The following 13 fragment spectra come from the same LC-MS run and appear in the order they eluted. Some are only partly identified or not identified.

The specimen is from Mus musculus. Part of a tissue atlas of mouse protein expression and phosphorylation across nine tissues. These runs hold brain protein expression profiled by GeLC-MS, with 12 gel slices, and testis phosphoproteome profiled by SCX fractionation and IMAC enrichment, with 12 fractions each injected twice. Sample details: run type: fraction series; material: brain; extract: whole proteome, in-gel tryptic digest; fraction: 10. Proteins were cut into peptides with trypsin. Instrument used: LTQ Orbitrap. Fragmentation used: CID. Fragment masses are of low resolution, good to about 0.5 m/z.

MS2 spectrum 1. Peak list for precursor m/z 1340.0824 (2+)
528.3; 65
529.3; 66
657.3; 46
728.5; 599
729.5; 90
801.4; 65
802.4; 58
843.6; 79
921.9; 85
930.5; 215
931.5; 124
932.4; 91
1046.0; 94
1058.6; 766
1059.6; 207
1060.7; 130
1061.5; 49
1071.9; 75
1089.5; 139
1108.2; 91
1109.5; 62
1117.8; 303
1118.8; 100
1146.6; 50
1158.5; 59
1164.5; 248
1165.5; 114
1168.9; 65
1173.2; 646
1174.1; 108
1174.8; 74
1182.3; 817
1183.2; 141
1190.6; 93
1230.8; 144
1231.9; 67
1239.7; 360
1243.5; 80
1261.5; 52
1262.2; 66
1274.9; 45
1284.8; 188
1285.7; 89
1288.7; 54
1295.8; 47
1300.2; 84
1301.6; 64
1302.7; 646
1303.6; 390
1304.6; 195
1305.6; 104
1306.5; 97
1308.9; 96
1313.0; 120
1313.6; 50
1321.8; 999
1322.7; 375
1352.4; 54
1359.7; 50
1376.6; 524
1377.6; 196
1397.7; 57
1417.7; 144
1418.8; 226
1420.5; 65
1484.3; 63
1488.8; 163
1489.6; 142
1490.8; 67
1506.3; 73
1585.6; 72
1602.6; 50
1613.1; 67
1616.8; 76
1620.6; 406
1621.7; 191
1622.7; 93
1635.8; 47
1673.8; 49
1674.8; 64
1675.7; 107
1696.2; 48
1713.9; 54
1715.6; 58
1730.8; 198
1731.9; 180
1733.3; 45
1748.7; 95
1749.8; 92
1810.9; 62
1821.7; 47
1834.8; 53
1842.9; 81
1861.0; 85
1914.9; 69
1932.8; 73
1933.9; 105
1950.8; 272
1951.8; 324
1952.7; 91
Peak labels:
* 528.3 = y5
* 657.3 = y6
* 728.5 = y7
* 843.6 = y8
* 930.5 = y9
* 1058.6 = y10
* 1302.7 = y12
* 1417.7 = y13
* 1488.8 = y14
* 1616.8 = y15
* 1673.8 = y16
* 1730.8 = y17
* 1117.8 = y22++
* 1182.3 = y23++
* 1239.7 = y24++
* 1190.6 = b12
* 1261.5 = b13
* 1376.6 = b14
* 1620.6 = b16
* 1748.7 = b17
* 1950.8 = b19
* 1713.9 = y17-NH3
* 1842.9 = y18-NH3
* 1173.2 = y23-H2O++
* 801.4 = b8-H2O
* 1243.5 = b13-H2O
* 1602.6 = b16-H2O
* 1932.8 = b19-H2O
* 729.5 = y7 isotope
* 931.5 = y9 isotope
* 1059.6 = y10 isotope
* 1303.6 = y12 isotope
* 1377.6 = b14 isotope
* 1489.6 = y14 isotope
* 1621.7 = b16 isotope
* 1674.8 = y16 isotope
* 1731.9 = y17 isotope
* 1749.8 = b17 isotope
* 1951.8 = b19 isotope
Assignment: AEDEGSTEEGGKADEDKSDAEGKPAR isolated at M+1 [almost certain]

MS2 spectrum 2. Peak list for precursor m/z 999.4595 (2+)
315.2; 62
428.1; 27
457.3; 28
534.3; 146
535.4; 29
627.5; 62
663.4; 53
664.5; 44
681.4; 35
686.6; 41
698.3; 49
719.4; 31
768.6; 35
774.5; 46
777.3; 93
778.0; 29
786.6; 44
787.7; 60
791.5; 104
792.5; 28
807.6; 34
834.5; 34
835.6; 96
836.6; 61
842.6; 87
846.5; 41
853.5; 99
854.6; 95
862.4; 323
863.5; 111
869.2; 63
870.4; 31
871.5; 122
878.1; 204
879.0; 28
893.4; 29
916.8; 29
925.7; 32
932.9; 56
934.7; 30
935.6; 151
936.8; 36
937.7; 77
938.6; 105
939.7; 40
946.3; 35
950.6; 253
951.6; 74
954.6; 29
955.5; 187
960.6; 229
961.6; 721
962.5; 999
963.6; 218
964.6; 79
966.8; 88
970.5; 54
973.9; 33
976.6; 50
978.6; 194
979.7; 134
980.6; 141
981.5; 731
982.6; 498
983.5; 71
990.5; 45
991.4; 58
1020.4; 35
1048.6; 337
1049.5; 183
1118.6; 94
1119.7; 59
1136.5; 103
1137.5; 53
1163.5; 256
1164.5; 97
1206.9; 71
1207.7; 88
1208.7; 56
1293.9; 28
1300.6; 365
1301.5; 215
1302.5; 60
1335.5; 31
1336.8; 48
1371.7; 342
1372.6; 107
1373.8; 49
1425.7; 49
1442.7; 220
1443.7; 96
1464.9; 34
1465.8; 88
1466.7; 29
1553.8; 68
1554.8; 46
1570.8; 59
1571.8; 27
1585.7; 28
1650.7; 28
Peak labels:
* 534.3 = y4
* 663.4 = y5
* 791.5 = y6
* 862.4 = y7
* 961.6 = y8
* 1048.6 = y9
* 1163.5 = y10
* 1300.6 = y11
* 1371.7 = y12
* 686.6 = y12++
* 1442.7 = y13
* 1570.8 = y14
* 842.6 = y15++
* 878.1 = y16++
* 315.2 = b3
* 627.5 = b6
* 835.6 = b8
* 950.6 = b9
* 1207.7 = b12
* 1464.9 = b14
* 774.5 = y6-NH3
* 1425.7 = y13-NH3
* 1553.8 = y14-NH3
* 681.4 = b7-NH3
* 1020.4 = b10-NH3
* 1118.6 = b11-H2O
* 990.5 = precursor-H2O++
* 535.4 = y4 isotope
* 792.5 = y6 isotope
* 836.6 = b8 isotope
* 863.5 = y7 isotope
* 951.6 = b9 isotope
* 1049.5 = y9 isotope
* 1164.5 = y10 isotope
* 1208.7 = b12 isotope
* 1301.5 = y11 isotope
* 1372.6 = y12 isotope
* 1443.7 = y13 isotope
* 1554.8 = y14-NH3 isotope
* 1571.8 = y14 isotope
Assignment: NEAIQAAHDSVAQEGQC[+57.0215]R[+14.0157] [more likely than not]; else NEAIQAAHDSVAQE[+14.0157]GQC[+57.0215]R [less likely]
The site of the modification is ambiguous.

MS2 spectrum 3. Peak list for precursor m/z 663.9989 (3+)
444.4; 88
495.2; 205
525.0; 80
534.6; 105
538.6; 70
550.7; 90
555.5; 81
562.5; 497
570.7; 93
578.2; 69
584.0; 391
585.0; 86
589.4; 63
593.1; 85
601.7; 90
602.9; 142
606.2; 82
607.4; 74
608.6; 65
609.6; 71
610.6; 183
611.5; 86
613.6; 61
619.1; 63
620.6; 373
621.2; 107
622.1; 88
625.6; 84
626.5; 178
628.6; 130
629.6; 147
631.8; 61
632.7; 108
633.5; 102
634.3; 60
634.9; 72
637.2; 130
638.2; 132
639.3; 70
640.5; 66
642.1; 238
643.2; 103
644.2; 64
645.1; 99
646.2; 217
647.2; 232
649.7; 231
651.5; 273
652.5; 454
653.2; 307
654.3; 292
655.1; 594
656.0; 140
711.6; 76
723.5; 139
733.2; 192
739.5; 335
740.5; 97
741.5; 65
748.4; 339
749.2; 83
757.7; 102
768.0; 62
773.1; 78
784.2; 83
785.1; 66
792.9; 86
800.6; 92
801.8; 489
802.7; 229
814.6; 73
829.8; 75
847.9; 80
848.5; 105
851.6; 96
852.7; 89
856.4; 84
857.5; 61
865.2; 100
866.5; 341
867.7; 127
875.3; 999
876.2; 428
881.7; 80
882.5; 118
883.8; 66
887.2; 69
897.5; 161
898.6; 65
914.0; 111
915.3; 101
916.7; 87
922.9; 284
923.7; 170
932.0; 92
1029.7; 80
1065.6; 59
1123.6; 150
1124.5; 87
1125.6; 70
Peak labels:
* 495.2 = y4
* 723.5 = y6
* 897.5 = y7
* 1123.6 = y9
* 562.5 = y9++
* 733.2 = y12++
* 801.8 = y13++
* 875.3 = y14++
* 584.0 = y14+++
* 739.5 = b6
* 748.4 = b12++
* 784.2 = b13++
* 626.5 = y10++ or y15+++
* 740.5 = b6 isotope
* 898.6 = y7 isotope
* 1124.5 = y9 isotope
Assignment: LQFHNVKPEC[+71.0371]LDAYNK [highly likely]

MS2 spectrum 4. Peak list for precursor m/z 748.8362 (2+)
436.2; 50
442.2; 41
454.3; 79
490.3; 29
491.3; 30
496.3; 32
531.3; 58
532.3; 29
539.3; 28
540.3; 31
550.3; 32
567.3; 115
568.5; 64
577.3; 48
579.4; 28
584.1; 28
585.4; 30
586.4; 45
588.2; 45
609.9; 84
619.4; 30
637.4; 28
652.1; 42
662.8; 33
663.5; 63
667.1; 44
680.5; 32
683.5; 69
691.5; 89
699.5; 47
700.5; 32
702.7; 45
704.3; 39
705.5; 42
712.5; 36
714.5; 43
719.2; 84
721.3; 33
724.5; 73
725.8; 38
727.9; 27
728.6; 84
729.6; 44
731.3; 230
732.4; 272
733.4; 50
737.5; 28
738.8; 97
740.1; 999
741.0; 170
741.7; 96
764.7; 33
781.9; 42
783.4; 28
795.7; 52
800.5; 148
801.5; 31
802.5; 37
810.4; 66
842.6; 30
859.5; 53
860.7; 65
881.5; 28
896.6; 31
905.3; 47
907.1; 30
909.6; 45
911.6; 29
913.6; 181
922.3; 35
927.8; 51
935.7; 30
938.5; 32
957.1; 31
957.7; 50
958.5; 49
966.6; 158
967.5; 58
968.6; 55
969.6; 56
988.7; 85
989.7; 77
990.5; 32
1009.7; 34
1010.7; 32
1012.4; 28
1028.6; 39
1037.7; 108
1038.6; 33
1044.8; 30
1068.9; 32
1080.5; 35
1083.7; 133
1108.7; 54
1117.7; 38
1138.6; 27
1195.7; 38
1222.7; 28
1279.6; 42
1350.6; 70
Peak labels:
* 577.3 = y5
* 724.5 = y6
* 909.6 = y8
* 966.6 = y9
* 1037.7 = y10
* 1108.7 = y11
* 1195.7 = y12
* 691.5 = y13++
* 531.3 = b5
* 1080.5 = b10
* 1279.6 = b12
* 1350.6 = b13
* 442.2 = b4-H2O
* 740.1 = precursor-H2O++
* 967.5 = y9 isotope
* 1038.6 = y10 isotope
Assignment: N[+0.9840]WSAAGNAFC[+57.0215]QAAK [almost certain]

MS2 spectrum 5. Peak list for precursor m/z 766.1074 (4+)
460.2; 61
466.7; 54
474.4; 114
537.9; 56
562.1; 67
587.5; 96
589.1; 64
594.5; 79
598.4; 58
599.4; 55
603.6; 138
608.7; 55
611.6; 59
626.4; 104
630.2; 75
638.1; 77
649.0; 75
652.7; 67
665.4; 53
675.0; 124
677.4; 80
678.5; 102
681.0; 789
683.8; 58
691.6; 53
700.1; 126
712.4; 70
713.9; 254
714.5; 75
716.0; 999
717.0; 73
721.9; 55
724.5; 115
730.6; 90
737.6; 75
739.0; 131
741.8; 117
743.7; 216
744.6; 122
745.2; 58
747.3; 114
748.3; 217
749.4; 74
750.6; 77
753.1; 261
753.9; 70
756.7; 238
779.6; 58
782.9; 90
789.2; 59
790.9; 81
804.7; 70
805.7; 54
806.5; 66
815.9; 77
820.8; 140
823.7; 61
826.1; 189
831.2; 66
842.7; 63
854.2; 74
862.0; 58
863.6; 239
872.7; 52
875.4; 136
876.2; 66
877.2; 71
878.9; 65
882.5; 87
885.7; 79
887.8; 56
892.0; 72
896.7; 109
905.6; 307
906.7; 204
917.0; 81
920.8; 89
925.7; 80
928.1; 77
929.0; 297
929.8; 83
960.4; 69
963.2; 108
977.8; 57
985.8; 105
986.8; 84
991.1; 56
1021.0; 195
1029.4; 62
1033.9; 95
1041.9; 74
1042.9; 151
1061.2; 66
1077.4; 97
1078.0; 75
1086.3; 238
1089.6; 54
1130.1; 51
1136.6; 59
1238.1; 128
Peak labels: no assignments
Assignment: no reliable match

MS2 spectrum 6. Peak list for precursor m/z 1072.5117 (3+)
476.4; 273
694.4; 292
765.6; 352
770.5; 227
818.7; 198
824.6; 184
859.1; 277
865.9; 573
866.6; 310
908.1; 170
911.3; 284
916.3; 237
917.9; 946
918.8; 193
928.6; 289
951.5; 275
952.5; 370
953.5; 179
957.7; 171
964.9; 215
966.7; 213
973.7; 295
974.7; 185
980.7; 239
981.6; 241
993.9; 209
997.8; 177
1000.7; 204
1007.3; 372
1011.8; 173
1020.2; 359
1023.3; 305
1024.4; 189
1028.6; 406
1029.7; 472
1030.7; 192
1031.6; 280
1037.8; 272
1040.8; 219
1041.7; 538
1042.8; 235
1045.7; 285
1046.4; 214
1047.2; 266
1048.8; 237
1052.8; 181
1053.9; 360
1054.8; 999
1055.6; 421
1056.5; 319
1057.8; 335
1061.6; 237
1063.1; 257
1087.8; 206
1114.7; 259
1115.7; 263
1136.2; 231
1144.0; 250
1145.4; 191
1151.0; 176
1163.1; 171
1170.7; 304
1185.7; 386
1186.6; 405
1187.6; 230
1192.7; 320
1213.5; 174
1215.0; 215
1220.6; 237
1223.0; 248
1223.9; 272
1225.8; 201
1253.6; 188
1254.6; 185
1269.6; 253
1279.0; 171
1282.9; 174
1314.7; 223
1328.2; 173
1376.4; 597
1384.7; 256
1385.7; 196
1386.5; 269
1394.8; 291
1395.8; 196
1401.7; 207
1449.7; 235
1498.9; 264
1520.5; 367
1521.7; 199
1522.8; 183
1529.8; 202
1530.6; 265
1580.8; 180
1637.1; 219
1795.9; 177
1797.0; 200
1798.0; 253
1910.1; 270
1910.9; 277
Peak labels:
* 765.6 = y6
* 928.6 = y7
* 1041.7 = y8
* 1170.7 = y9
* 1269.6 = y10
* 1384.7 = y11
* 1498.9 = y12
* 818.7 = y13++
* 911.3 = y16++
* 770.5 = b6
* 980.7 = b8
* 1394.8 = b11
* 916.3 = b16++
* 973.7 = b17++
* 1023.3 = b18++
* 1087.8 = b19++
* 1225.8 = b21++
* 1520.5 = b26++
* 859.1 = b15++ or y22+++
* 1042.8 = y8 isotope
* 1385.7 = y11 isotope
* 1395.8 = b11 isotope
Assignment: C[+57.0215]QRPVEPLWVEGAGHNDVELYGQYLER isolated at M+1 [about even]; else C[+57.0215]QRPVEPLWVEGAGHN[+0.9840]DVELYGQYLER [less likely]; else C[+57.0215]Q[+0.9840]RPVEPLWVEGAGHNDVELYGQYLER [less likely]

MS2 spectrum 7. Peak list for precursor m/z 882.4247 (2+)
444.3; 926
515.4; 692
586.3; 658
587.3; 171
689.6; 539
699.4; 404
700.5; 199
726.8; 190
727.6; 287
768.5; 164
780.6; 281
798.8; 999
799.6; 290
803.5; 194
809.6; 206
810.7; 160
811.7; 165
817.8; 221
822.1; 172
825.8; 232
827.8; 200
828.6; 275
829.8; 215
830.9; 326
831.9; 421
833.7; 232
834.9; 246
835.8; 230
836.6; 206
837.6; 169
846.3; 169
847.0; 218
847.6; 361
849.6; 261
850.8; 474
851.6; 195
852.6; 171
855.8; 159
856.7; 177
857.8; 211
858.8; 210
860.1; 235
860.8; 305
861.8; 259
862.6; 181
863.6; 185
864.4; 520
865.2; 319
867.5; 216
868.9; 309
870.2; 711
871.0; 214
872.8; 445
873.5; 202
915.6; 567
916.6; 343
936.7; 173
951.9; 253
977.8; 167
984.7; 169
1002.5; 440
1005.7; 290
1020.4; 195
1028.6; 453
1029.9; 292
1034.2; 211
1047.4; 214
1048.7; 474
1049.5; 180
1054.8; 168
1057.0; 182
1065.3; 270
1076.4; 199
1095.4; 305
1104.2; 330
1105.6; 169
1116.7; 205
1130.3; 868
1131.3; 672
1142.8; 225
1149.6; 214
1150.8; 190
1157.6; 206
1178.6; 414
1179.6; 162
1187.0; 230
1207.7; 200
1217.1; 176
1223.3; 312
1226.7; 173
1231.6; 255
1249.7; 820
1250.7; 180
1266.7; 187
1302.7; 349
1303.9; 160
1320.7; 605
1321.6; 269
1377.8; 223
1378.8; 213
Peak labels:
* 444.3 = y4
* 515.4 = y5
* 586.3 = y6
* 699.4 = y7
* 828.6 = y8
* 915.6 = y9
* 1028.6 = y10
* 1157.6 = y11
* 780.6 = y15++
* 1178.6 = b11
* 1249.7 = b12
* 1320.7 = b13
* 1302.7 = b13-H2O
* 587.3 = y6 isotope
* 700.5 = y7 isotope
* 916.6 = y9 isotope
* 1179.6 = b11 isotope
* 1250.7 = b12 isotope
* 1303.9 = b13-H2O isotope
* 1321.6 = b13 isotope
Assignment: GFLN[+0.9840]SSELSELAAGPDR [highly likely]

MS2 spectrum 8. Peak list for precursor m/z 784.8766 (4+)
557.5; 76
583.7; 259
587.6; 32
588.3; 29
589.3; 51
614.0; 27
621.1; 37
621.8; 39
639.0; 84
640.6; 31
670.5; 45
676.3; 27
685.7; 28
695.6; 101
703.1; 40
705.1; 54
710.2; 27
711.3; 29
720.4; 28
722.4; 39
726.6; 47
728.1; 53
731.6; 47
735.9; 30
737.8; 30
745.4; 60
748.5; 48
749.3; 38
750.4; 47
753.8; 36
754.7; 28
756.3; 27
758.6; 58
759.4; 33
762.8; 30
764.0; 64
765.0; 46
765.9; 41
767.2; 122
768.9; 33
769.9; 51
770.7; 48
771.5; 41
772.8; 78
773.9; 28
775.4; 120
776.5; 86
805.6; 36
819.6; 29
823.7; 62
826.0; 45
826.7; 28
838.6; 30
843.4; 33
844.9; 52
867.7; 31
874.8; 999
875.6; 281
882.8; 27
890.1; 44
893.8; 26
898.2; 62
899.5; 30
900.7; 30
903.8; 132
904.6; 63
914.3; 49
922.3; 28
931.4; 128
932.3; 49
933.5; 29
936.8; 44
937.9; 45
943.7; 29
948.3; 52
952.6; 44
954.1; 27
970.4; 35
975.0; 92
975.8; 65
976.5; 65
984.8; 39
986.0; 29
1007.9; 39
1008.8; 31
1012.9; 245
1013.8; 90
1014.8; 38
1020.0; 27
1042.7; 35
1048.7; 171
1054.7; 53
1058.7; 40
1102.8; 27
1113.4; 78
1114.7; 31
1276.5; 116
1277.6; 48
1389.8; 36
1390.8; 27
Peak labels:
* 874.8 = y16++
* 583.7 = y16+++
* 931.4 = y17++
* 903.8 = y24+++
* 975.0 = y26+++
* 1113.4 = b10
* 1276.5 = b11
* 639.0 = b11++
* 1389.8 = b12
* 695.6 = b12++
* 1012.9 = y18++ or b19-H2O++
* 1277.6 = b11 isotope
* 1390.8 = b12 isotope
Assignment: DVDVQIDQEAYLPEEIAGGVEIYN[+0.9840]GDRK [about even]

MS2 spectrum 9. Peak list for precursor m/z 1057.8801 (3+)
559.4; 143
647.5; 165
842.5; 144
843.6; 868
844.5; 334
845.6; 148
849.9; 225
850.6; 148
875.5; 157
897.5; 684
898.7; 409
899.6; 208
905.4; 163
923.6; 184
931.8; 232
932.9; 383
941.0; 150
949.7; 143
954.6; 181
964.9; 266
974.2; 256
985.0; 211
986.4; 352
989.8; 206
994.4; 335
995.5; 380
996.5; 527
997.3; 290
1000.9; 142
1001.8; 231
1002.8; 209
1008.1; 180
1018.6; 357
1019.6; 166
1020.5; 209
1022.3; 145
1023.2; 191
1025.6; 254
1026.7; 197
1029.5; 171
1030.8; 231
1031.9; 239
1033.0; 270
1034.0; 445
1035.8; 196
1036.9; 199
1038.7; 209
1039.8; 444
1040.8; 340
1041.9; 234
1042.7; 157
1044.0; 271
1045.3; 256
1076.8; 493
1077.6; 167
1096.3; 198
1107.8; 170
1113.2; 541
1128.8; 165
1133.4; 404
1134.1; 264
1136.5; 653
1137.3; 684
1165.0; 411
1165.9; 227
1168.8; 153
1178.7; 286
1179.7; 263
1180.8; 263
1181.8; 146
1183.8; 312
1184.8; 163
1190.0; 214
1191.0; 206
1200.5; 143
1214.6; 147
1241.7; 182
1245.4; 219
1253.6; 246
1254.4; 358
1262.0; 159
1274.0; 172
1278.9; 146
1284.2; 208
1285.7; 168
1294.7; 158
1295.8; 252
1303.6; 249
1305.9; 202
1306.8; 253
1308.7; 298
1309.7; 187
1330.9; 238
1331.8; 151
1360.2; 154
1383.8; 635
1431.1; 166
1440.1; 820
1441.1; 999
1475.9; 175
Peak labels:
* 647.5 = y5
* 843.6 = y7
* 1183.8 = y10
* 1330.9 = y11
* 849.9 = y15++
* 989.8 = y18++
* 1033.0 = y19++
* 1076.8 = y20++
* 1133.4 = y21++
* 1190.0 = y22++
* 1303.6 = y24++
* 1440.1 = y26++
* 905.4 = b7
* 1018.6 = b8
* 994.4 = b18++
* 844.5 = y7 isotope
* 1019.6 = b8 isotope
* 1184.8 = y10 isotope
* 1331.8 = y11 isotope
Assignment: YQLC[+57.0215]VQLLSSAHAPLGTFQPDPVMIQQK isolated at M+2 [about even]; else YQLC[+57.0215]VQLLSSAHAPLGTFQ[+0.9840]PDPVMIQQK isolated at M+1 [less likely]; else YQLC[+57.0215]VQLLSSAHAPLGTFQPDPVMIQ[+0.9840]QK isolated at M+1 [less likely]; else YQLC[+57.0215]VQLLSSAHAPLGTFQPDPVMIQQ[+0.9840]K isolated at M+1 [less likely]
Deamidation and a 13C precursor both add about 1 Da.

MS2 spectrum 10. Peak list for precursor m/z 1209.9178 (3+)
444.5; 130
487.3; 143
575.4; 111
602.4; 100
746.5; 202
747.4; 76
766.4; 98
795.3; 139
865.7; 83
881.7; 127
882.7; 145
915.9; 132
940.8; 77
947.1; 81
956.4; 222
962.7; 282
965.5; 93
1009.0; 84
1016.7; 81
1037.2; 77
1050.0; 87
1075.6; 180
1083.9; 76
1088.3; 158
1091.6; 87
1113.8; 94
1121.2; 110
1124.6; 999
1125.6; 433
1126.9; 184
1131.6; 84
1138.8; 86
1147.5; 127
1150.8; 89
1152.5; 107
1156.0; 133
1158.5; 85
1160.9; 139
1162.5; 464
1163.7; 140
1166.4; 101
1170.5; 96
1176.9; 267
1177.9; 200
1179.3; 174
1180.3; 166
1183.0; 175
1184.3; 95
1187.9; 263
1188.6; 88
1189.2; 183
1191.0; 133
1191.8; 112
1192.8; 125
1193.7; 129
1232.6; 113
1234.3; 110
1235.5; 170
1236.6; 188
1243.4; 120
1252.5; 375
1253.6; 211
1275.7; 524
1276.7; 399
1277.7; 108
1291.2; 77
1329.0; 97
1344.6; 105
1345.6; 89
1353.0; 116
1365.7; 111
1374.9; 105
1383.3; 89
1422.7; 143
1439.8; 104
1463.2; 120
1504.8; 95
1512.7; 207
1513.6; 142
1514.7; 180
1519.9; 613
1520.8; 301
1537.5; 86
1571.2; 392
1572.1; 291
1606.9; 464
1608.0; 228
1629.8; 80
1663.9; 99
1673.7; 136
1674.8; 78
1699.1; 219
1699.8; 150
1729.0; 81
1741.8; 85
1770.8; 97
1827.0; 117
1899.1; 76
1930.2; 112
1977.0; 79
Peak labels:
* 487.3 = y4
* 602.4 = y5
* 1124.6 = y9
* 1699.8 = y14
* 1291.2 = y23++
* 1275.7 = b11
* 1629.8 = b15
* 1729.0 = b16
* 915.9 = b17++
* 965.5 = b18++
* 1009.0 = b19++
* 1131.6 = b21++
* 1188.6 = b22++
* 1252.5 = b23++
* 1374.9 = b25++
* 1571.2 = b28++
* 1235.5 = y10-H2O
* 1236.6 = y10-NH3
* 1179.3 = b22-H2O++
* 1504.8 = b27-H2O++
* 1125.6 = y9 isotope
* 1276.7 = b11 isotope
Assignment: YC[+57.0215]VRPNSGIIDPGSIVTVSVM[+15.9949]LQ[+0.9840]PFDYDPNEK [less likely]; else YC[+57.0215]VRPN[+0.9840]SGIIDPGSIVTVSVM[+15.9949]LQPFDYDPNEK [less likely]
The site of the modification is ambiguous.

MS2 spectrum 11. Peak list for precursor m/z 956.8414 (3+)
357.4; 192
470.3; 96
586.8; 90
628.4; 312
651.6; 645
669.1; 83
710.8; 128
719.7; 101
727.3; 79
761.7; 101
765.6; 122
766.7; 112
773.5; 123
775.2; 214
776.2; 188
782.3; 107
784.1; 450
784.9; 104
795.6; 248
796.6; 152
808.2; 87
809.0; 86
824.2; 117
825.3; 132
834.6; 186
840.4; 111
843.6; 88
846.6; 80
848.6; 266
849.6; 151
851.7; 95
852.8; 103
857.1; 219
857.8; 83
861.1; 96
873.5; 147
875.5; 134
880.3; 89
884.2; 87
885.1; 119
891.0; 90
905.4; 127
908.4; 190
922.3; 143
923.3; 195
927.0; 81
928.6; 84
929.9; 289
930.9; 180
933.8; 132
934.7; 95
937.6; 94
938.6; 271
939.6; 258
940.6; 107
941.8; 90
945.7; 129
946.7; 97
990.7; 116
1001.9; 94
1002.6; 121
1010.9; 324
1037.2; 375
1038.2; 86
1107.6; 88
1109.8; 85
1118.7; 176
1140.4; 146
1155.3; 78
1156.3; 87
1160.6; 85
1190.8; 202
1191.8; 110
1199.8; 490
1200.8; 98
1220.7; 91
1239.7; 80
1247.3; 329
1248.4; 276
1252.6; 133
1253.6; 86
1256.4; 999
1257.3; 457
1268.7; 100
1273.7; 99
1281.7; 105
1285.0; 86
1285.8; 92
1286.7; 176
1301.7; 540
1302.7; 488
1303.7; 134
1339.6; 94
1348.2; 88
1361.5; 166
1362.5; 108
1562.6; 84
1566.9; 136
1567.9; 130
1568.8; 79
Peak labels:
* 357.4 = y3
* 470.3 = y4
* 761.7 = y6
* 848.6 = y7
* 795.6 = b7
* 669.1 = b12++
* 719.7 = b13++
* 1566.9 = b14
* 784.1 = b14++
* 1010.9 = b18++
* 1118.7 = b20++
* 1256.4 = b22++
* 875.5 = b8-NH3
* 1285.8 = y22++ or y11-NH3
* 796.6 = b7 isotope
* 849.6 = y7 isotope
* 1567.9 = b14 isotope
Assignment: IANLM[+15.9949]HVPPSLFTEPN[+0.9840]EISQYLPIK [about even]; else IAN[+0.9840]LM[+15.9949]HVPPSLFTEPNEISQYLPIK [less likely]; else IANLM[+15.9949]HVPPSLFTEPNEISQYLPIK isolated at M+1 [less likely]

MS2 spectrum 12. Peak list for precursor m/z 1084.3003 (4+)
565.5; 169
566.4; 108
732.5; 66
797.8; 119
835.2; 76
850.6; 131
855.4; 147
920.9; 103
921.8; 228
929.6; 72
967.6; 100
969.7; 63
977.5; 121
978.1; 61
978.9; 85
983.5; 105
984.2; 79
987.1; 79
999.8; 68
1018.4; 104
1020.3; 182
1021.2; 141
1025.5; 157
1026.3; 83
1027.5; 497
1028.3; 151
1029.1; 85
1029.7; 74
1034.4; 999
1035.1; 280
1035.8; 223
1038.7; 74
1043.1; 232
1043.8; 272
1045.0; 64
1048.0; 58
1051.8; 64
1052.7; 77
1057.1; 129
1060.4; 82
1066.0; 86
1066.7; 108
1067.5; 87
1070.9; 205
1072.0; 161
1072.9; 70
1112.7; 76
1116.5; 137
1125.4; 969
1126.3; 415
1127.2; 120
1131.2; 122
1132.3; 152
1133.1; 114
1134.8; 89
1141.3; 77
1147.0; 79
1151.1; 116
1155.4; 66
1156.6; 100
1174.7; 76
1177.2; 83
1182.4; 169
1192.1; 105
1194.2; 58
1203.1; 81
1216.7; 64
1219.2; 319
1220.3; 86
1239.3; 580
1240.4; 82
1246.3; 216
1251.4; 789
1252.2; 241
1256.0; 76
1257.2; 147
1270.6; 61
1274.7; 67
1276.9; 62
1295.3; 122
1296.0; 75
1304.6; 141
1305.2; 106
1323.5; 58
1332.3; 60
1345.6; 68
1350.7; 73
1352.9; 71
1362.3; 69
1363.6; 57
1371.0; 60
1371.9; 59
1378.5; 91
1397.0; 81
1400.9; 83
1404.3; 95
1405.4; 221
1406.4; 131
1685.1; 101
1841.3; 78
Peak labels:
* 565.5 = y5
* 850.6 = y8
* 1304.6 = y12
* 1027.5 = y19++
* 1125.4 = y21++
* 1182.4 = y22++
* 1239.3 = y23++
* 1362.3 = y25++
* 1274.7 = b11
* 929.6 = b16++
* 1043.1 = b18++
* 1141.3 = b20++
* 1132.3 = b20-H2O++
* 1219.2 = y33+++ or b33+++
* 1405.4 = y13 or y26++
Assignment: EPILNIHDLTQIHSDMNLPVPDPILLTN[+0.9840]SHDGLDGPTYK [more likely than not]

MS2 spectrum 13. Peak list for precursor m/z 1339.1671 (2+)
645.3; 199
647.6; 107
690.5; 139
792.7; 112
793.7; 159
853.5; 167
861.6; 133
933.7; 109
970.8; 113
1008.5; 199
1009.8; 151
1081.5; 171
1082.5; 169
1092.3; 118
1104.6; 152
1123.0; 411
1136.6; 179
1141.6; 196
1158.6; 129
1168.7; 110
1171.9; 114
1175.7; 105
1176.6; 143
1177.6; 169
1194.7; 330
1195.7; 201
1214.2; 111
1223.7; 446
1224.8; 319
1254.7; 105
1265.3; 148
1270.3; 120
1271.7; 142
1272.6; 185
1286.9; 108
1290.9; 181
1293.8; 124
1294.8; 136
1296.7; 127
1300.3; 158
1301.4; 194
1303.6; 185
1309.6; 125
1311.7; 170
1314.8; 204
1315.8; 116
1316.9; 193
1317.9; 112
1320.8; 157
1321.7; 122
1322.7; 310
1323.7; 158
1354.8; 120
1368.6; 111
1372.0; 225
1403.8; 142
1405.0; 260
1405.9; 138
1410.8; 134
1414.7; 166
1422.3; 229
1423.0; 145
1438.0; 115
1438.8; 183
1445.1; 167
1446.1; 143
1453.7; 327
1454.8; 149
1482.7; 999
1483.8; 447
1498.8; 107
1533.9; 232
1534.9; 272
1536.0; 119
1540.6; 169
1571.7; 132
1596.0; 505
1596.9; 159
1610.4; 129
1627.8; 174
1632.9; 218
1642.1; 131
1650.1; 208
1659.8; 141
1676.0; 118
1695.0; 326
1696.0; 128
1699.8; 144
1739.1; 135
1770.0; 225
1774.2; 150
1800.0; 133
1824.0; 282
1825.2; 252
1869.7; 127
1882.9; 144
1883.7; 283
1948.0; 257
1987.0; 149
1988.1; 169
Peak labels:
* 647.6 = y5
* 861.6 = y7
* 1008.5 = y8
* 1136.6 = y9
* 1223.7 = y10
* 1322.7 = y11
* 1482.7 = y12
* 1596.0 = y13
* 1695.0 = y14
* 1824.0 = y15
* 1987.0 = y16
* 1123.0 = y18++
* 690.5 = b6
* 853.5 = b7
* 1081.5 = b9
* 1194.7 = b10
* 1354.8 = b11
* 1453.7 = b12
* 1540.6 = b13
* 1176.6 = b10-H2O
* 1177.6 = b10-NH3
* 1195.7 = b10 isotope
* 1224.8 = y10 isotope
* 1323.7 = y11 isotope
* 1454.8 = b12 isotope
* 1483.8 = y12 isotope
* 1596.9 = y13 isotope
* 1696.0 = y14 isotope
* 1825.2 = y15 isotope
* 1988.1 = y16 isotope
Assignment: SVMDKEYEVLC[+57.0215]VSQFTLQC[+57.0215]VLK isolated at M+1 [almost certain]